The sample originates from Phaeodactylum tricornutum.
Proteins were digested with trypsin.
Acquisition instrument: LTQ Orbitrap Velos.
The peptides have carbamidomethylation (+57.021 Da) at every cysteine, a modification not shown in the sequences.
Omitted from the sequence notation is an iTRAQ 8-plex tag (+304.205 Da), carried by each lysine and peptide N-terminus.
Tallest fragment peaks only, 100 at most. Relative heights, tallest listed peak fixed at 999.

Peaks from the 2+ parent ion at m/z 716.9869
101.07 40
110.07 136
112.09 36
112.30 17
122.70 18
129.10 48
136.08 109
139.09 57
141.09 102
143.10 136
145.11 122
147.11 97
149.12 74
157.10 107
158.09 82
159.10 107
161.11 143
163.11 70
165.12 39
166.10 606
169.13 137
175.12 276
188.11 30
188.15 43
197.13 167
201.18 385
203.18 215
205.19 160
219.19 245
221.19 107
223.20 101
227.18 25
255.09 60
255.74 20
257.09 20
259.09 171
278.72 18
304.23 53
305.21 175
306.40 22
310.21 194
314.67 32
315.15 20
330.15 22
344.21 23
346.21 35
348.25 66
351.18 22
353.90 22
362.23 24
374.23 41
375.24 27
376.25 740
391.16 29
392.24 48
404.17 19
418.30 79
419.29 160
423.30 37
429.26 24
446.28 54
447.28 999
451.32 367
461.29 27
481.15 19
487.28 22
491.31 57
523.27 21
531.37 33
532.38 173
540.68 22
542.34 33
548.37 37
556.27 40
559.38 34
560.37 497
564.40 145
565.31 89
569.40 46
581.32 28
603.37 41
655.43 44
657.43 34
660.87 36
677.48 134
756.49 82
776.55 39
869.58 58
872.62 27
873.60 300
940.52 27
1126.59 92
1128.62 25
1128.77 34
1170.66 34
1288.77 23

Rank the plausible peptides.
AAIPVLLK
Confidence in the match: 99%
Not ruled out: none

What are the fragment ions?
  447.28 b_2
  376.25 b_1
  560.37 b_3
  451.32 y_1
  873.60 y_5
  310.21 int. IPV
  305.21 tag ion
  532.38 a_3
  419.29 a_2
  564.40 y_2
  677.48 y_3
  756.49 b_5
  348.25 a_1
  869.58 b_6
  776.55 y_4
  423.30 int. IPVL
  657.43 b_4

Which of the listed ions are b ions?
b1, b2, b3, b4, b5 and b6.

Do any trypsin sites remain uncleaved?
Count: 0.